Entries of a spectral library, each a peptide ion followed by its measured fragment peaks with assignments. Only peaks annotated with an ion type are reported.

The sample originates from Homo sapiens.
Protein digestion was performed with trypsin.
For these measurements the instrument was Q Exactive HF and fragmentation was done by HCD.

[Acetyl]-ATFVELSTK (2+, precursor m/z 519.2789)
114.055 9 b1
120.081 100 F immonium
129.102 12 y1-H2O
130.086 9 y1-NH3
147.113 17 y1
187.108 3 a2
197.092 16 b2-H2O
201.123 5 int. LS
215.102 22 b2
219.148 14 int. FV-CO
221.128 54 int. TF-CO
229.117 12 int. VE
230.149 5 y2-H2O
231.111 2 int. TF-H2O
247.143 9 int. FV
248.160 22 y2
249.122 14 int. TF
334.174 3 a3
335.191 38 y3
342.201 5 int. VEL
344.160 23 b3-H2O
362.170 10 b3
376.185 8 int. FVE
429.236 2 int. VELS
430.267 2 y4-H2O
443.229 2 b4-H2O
448.275 28 y4
461.240 2 b4
489.269 2 int. FVEL
510.274 5 prec-H2O 2+
559.307 14 y5-H2O
572.271 3 b5-H2O
577.318 55 y5
658.373 6 y6-H2O
676.386 82 y6
823.455 23 y7
924.494 2 y8
ID confidence: almost certain